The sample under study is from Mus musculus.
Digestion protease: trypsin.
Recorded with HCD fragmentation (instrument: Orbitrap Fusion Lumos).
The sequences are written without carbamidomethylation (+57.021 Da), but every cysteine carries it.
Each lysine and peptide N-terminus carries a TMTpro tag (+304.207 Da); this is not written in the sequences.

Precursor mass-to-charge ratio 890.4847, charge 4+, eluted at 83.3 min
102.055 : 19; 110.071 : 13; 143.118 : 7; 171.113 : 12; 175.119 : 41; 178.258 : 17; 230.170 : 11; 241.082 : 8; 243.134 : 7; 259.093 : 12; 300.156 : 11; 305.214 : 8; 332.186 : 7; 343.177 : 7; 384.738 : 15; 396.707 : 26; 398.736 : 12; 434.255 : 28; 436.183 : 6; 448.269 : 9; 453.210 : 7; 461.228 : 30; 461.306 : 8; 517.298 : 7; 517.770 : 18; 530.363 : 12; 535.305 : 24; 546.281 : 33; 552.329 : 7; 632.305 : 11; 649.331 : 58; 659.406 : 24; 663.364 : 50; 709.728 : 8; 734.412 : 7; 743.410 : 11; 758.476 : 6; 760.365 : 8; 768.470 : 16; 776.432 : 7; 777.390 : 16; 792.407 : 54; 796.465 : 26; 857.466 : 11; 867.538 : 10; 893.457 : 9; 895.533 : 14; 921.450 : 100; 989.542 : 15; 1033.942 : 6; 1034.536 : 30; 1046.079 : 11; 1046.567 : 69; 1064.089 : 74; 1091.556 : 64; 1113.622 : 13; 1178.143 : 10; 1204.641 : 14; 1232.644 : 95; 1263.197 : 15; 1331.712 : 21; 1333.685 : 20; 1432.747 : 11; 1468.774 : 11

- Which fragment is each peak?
  175.119: y1 +R; 453.210: y3 +YD; 649.331: y5 +PV; 777.390: y6 +Q; 989.542: y8 +VL; 1046.567: y9 +G; 1232.644: y10 +W; 1331.712: y11 +V; 1468.774: y12 +H; 1064.089: y15²⁺ +PKE; 709.728: y15³⁺; 1113.622: y16²⁺ +V; 1178.143: y17²⁺ +E; 1263.197: y19²⁺ +GL; 434.255: b1 +E; 535.305: b2 +T; 663.364: b3 +Q; 792.407: b4 +E; 921.450: b5 +E; 1034.536: b6 +L; 1091.556: b7 +G; 1204.641: b8 +L; 1333.685: b9 +E; 1432.747: b10 +V; 1046.079: b13²⁺ +PKE; 743.410: b14³⁺ +H; 776.432: b15³⁺ +V; 857.466: b17³⁺ +WG; 436.183: y3-NH3; 632.305: y5-NH3; 760.365: y6-NH3; 517.298: b2-H2O; 893.457: a5; 143.118: int(LG-CO); 171.113: int(LG); 241.082: int(EE-H2O); 243.134: int(EL); 259.093: int(EE); 300.156: int(ELG); 343.177: int(VWG); 530.363: int(PK); 659.406: int(PKE); 758.476: int(EVPK); 796.465: int(PKEH); 895.533: int(PKEHV); 102.055: Imm-E; 110.071: Imm-H; 305.214: tag ion

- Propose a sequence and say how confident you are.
    ETQEELGLEVPKEHVWGVLQPVYDR | 99%